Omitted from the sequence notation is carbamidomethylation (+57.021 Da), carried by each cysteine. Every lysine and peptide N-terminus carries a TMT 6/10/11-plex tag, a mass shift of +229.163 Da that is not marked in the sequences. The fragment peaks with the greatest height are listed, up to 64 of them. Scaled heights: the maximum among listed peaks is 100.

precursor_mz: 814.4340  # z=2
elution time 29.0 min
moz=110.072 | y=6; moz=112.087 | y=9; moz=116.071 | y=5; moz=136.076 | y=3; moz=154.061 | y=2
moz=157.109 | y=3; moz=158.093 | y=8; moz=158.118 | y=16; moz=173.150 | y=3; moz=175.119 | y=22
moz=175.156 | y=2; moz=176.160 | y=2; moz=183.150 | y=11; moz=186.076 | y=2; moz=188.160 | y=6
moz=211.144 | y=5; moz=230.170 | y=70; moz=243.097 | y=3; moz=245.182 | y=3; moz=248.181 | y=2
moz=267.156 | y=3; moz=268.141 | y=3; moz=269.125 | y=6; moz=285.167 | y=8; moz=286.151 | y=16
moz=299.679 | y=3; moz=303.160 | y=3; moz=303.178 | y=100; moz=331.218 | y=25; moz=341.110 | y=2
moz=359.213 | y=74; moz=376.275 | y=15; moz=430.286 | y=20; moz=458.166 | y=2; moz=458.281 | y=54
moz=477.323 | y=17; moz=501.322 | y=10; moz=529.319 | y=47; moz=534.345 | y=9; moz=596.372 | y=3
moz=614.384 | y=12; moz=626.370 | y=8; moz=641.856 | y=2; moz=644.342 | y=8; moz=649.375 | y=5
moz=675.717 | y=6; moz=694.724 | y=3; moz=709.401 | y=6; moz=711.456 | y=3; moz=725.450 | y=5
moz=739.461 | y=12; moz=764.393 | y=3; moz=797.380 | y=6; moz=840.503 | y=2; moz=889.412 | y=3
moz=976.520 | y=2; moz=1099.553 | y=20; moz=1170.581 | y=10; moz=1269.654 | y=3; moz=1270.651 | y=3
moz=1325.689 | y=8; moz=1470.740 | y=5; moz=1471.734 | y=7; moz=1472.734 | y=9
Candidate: EVAPITQGQGDQR
Certainty: very strong
Modifications: only the fixed ones; Error: +0.4 ppm; Bond coverage: 8 of 12; Species: Mus musculus; Stretches of unproven order: Q7-D11
Ions assigned: 112.087 = imm. R-NH3; 157.109 = y1-H2O; 158.093 = y1-NH3; 175.119 = y1; 183.150 = internal PI-CO; 211.144 = internal PI; 230.170 = intact tag; 285.167 = y2-H2O; 286.151 = y2-NH3; 303.178 = y2; 331.218 = a1; 359.213 = b1; 430.286 = a2; 458.281 = b2; 501.322 = a3; 529.319 = b3; 626.370 = b4; 711.456 = a5; 739.461 = b5; 840.503 = b6; 889.412 = y8; 1099.553 = y10; 1170.581 = y11; 1269.654 = y12; 1270.651 = y12+i; 1325.689 = b11

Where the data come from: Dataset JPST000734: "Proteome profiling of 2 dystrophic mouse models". The sample is from Mus musculus. Experimental condition: strain: C57BL/6 background; material: tibialis anterior muscle; health: mixed: healthy and Duchenne muscular dystrophy models; time: 16 weeks of age; multiplexed genotypes: wild type, mdx, mdx52 (3 mice each); fraction: IEF fraction 30. Digestion enzyme: trypsin. Setup: Q Exactive, HCD.